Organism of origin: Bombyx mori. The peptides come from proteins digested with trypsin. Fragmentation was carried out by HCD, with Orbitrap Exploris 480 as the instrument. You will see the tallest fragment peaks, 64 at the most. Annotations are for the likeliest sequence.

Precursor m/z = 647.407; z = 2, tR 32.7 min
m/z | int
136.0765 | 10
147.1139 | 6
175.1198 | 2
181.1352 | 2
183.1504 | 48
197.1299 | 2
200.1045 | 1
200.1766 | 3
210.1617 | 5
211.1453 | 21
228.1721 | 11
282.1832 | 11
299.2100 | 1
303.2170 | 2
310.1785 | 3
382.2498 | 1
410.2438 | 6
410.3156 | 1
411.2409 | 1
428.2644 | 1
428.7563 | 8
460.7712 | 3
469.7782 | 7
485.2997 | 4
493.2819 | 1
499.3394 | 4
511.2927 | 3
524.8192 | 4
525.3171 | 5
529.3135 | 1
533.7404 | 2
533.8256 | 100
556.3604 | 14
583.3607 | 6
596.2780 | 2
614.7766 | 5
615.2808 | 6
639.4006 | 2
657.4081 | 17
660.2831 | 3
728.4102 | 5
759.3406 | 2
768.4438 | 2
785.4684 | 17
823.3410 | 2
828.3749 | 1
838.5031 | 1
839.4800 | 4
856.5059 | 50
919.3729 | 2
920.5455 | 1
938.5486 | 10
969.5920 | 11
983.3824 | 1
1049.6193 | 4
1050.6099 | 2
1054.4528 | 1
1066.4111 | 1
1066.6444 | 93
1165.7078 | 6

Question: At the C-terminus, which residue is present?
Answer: K, that is, lysine.

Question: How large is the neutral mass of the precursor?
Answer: 1292.799 Da, obtained as 2 × (m/z − 1.00728).

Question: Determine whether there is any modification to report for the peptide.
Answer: No modification to report.

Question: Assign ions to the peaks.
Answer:
| m/z | ion |
|---|---|
| 147.11 | y1 |
| 197.13 | internal VP |
| 200.10 | internal AQ |
| 200.18 | a2 |
| 210.16 | b2-H2O |
| 211.15 | b2-NH3 |
| 228.17 | b2 |
| 282.18 | internal PIA |
| 303.22 | y2 |
| 410.24 | internal PIAQ |
| 428.76 | y8++ |
| 485.30 | y9++ |
| 499.34 | y4 |
| 511.29 | internal PIAQT |
| 524.82 | y10-H2O++ |
| 525.32 | y10-NH3++ |
| 533.83 | y10++ |
| 556.36 | y5 |
| 583.36 | y11++ |
| 639.40 | y6-H2O |
| 657.41 | y6 |
| 768.44 | y7-NH3 |
| 785.47 | y7 |
| 838.50 | y8-H2O |
| 839.48 | y8-NH3 |
| 856.51 | y8 |
| 969.59 | y9 |
| 1049.62 | y10-NH3 |
| 1066.64 | y10 |
| 1165.71 | y11 |

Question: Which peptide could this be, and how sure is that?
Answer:
- KVPIAQTGPVRK | high

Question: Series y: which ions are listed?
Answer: y1, y2, y4, y5, y6, y7, y8, y9, y10 and y11.

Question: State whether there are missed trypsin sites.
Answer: 2, namely after K1 and R11.

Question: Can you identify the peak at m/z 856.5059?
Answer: The peak at m/z 856.5059 is y8: the last 8 residues (AQTGPVRK), charge 1+.

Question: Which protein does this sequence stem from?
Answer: Heat shock protein 20.8 (Hsp20.8A, Q9GN07), residues 160 to 171; the same sequence is also encoded elsewhere (other genes: 2).